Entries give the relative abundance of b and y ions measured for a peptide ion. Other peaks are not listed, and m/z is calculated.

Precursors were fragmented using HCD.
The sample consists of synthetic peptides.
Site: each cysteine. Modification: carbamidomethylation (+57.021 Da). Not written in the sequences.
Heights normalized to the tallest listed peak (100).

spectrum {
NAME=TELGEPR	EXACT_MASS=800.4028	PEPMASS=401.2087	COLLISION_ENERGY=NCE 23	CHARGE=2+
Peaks
[700.36, 4.9] "y6"
[571.32, 100.0] "y5"
[530.25, 1.4] "b5"
[458.24, 41.8] "y4"
[401.21, 38.0] "y3"
[350.68, 1.5] "y6++"
[344.18, 6.8] "b3"
[286.16, 5.5] "y5++"
[272.17, 17.7] "y2"
[231.10, 73.3] "b2"
[175.12, 1.6] "y1"
}

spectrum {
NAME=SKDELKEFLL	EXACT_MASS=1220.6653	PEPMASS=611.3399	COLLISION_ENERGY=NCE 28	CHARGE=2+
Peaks
[1090.58, 51.5] "b9"
[1006.55, 90.8] "y8"
[977.49, 93.1] "b8"
[891.52, 20.0] "y7"
[830.43, 32.3] "b7"
[762.48, 22.4] "y6"
[701.38, 18.7] "b6"
[649.39, 47.6] "y5"
[573.29, 41.4] "b5"
[567.82, 15.4] "y9++"
[545.79, 10.8] "b9++"
[489.25, 31.6] "b8++"
[460.20, 23.2] "b4"
[331.16, 39.2] "b3"
[245.19, 59.9] "y2"
[216.13, 100.0] "b2"
[132.10, 51.1] "y1"
}

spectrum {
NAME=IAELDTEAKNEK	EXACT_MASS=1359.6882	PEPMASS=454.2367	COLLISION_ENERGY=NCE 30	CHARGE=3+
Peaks
[1047.53, 22.9] "y9"
[934.45, 52.3] "y8"
[819.42, 32.3] "y7"
[772.37, 0.7] "b7"
[718.37, 21.2] "y6"
[624.31, 100.0] "y11++"
[589.33, 36.5] "y5"
[588.79, 48.5] "y10++"
[542.28, 0.7] "b5"
[524.27, 68.1] "y9++"
[518.29, 15.0] "y4"
[467.73, 28.7] "y8++"
[410.21, 24.9] "y7++"
[390.20, 17.0] "y3"
[359.69, 1.2] "y6++"
[314.17, 10.2] "b3"
[295.17, 4.2] "y5++"
[276.16, 4.5] "y2"
[185.13, 33.6] "b2"
[147.11, 12.8] "y1"
}

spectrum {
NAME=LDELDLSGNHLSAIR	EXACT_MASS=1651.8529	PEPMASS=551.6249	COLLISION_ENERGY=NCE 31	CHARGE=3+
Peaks
[1365.66, 1.0] "b13"
[1295.71, 0.8] "y12"
[1182.62, 19.1] "y11"
[1094.51, 1.9] "b10"
[1067.60, 11.4] "y10"
[954.51, 56.3] "y9"
[867.48, 32.9] "y8"
[810.46, 8.7] "y7"
[770.39, 71.0] "y14++"
[712.88, 61.5] "y13++"
[696.42, 19.3] "y6"
[648.36, 68.4] "y12++"
[591.81, 100.0] "y11++"
[586.27, 4.0] "b5"
[559.36, 25.6] "y5"
[534.30, 56.5] "y10++"
[477.76, 59.7] "y9++"
[471.24, 3.5] "b4"
[446.27, 34.6] "y4"
[434.24, 16.7] "y8++"
[405.73, 4.4] "y7++"
[359.24, 8.0] "y3"
[358.16, 44.3] "b3"
[348.71, 9.5] "y6++"
[288.20, 4.4] "y2"
[229.12, 71.0] "b2"
[175.12, 16.0] "y1"
}

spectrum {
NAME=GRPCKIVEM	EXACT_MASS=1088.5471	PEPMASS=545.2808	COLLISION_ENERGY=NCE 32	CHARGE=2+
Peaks
[940.50, 17.7] "b8"
[876.43, 8.9] "y7"
[811.46, 100.0] "b7"
[712.39, 75.4] "b6"
[599.31, 83.3] "b5"
[470.76, 29.2] "b8++"
[406.23, 50.2] "b7++"
[378.17, 6.5] "y3"
[356.70, 39.6] "b6++"
[300.16, 13.5] "b5++"
[279.10, 16.4] "y2"
[214.13, 25.1] "b2"
[150.06, 39.2] "y1"
}

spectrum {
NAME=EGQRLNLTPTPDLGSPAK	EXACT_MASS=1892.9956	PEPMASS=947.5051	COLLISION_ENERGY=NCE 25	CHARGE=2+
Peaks
[1579.81, 64.9] "b15"
[1492.78, 17.6] "b14"
[1435.75, 15.0] "b13"
[1322.67, 97.4] "b12"
[1110.59, 44.9] "b10"
[1083.57, 27.3] "y11"
[982.52, 63.4] "y10"
[912.49, 61.6] "b8"
[882.98, 79.4] "y17++"
[874.45, 20.7] "b17++"
[811.44, 33.0] "b7"
[790.41, 11.7] "b15++"
[784.42, 51.2] "y8"
[572.34, 93.9] "y6"
[471.23, 12.1] "b4"
[459.26, 22.6] "y5"
[402.23, 18.5] "y4"
[315.20, 100.0] "y3"
[147.11, 15.1] "y1"
}

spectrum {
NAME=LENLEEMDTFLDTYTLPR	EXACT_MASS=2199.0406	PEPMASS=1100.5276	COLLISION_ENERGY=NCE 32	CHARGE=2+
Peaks
[1730.79, 41.6] "y14"
[1601.75, 42.7] "y13"
[1472.71, 51.6] "y12"
[1341.67, 59.2] "y11"
[1226.64, 56.6] "y10"
[1125.59, 46.1] "y9"
[978.53, 32.7] "y8"
[865.44, 42.8] "y7"
[750.41, 56.7] "y6"
[728.35, 7.2] "b6"
[649.37, 10.4] "y5"
[599.30, 7.1] "b5"
[486.30, 19.9] "y4"
[470.26, 17.8] "b4"
[385.26, 16.1] "y3"
[357.18, 100.0] "b3"
[272.17, 63.0] "y2"
[243.13, 27.1] "b2"
[175.12, 6.2] "y1"
}

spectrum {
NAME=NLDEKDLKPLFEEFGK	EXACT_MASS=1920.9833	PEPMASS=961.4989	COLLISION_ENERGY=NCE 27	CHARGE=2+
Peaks
[1718.86, 3.0] "b14"
[1694.86, 3.8] "y14"
[1579.84, 3.9] "y13"
[1571.80, 8.9] "b13"
[1450.79, 8.9] "y12"
[1442.75, 5.4] "b12"
[1322.70, 28.1] "y11"
[1313.71, 5.1] "b11"
[1207.67, 25.1] "y10"
[1166.64, 5.5] "b10"
[1094.59, 25.3] "y9"
[1053.56, 1.5] "b9"
[966.49, 100.0] "y8"
[956.50, 28.0] "b8"
[904.48, 5.0] "y15++"
[888.45, 5.0] "b15++"
[869.44, 2.5] "y7"
[859.94, 9.7] "b14++"
[847.94, 22.7] "y14++"
[828.41, 39.0] "b7"
[790.42, 27.9] "y13++"
[786.40, 4.4] "b13++"
[756.36, 10.6] "y6"
[725.90, 9.8] "y12++"
[721.88, 1.0] "b12++"
[715.33, 38.8] "b6"
[661.85, 1.5] "y11++"
[609.29, 12.0] "y5"
[600.30, 6.2] "b5"
[480.25, 14.2] "y4"
[472.20, 18.1] "b4"
[351.20, 29.7] "y3"
[343.16, 11.5] "b3"
[228.13, 25.6] "b2"
[204.13, 14.1] "y2"
[147.11, 5.4] "y1"
}

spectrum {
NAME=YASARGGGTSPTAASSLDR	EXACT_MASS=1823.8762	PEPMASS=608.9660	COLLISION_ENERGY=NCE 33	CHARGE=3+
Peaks
[1276.61, 0.9] "y14"
[1248.60, 0.6] "b14"
[1177.56, 1.6] "b13"
[1106.52, 4.0] "b12"
[1005.47, 1.6] "b11"
[1004.50, 2.8] "y10"
[917.47, 34.5] "y9"
[908.42, 94.6] "b10"
[831.41, 24.0] "y18++"
[821.39, 35.3] "b9"
[820.42, 56.2] "y8"
[795.90, 47.8] "y17++"
[752.38, 3.3] "y16++"
[719.37, 85.5] "y7"
[716.86, 1.2] "y15++"
[663.32, 2.2] "b7"
[648.33, 100.0] "y6"
[624.80, 1.4] "b14++"
[606.30, 1.2] "b6"
[589.28, 3.8] "b13++"
[577.29, 87.8] "y5"
[553.76, 6.1] "b12++"
[549.28, 4.8] "b5"
[503.24, 3.2] "b11++"
[502.75, 1.3] "y10++"
[490.26, 25.8] "y4"
[459.24, 37.7] "y9++"
[454.71, 4.5] "b10++"
[411.20, 2.0] "b9++"
[403.23, 7.8] "y3"
[360.67, 0.7] "b8++"
[322.14, 2.6] "b3"
[290.15, 3.6] "y2"
[289.15, 0.9] "y5++"
[235.11, 20.9] "b2"
[175.12, 29.8] "y1"
}

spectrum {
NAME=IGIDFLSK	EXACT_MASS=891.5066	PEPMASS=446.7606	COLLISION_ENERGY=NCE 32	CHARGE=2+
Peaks
[779.43, 100.0] "y7"
[722.41, 19.1] "y6"
[609.32, 22.7] "y5"
[546.29, 5.3] "b5"
[494.30, 12.0] "y4"
[399.22, 1.6] "b4"
[361.71, 1.8] "y6++"
[347.23, 8.6] "y3"
[284.20, 1.0] "b3"
[234.14, 14.6] "y2"
[171.11, 11.9] "b2"
[147.11, 4.6] "y1"
}

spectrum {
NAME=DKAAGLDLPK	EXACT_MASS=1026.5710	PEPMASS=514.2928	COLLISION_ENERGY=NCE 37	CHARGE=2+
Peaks
[784.46, 49.1] "y8"
[713.42, 34.2] "y7"
[671.34, 8.7] "b7"
[642.38, 18.8] "y6"
[585.36, 2.6] "y5"
[556.31, 5.9] "b6"
[472.28, 7.8] "y4"
[456.78, 6.6] "y9++"
[386.20, 3.8] "b4"
[357.25, 21.5] "y3"
[315.17, 14.1] "b3"
[244.17, 100.0] "y2"
[244.13, 18.2] "b2"
[147.11, 26.1] "y1"
}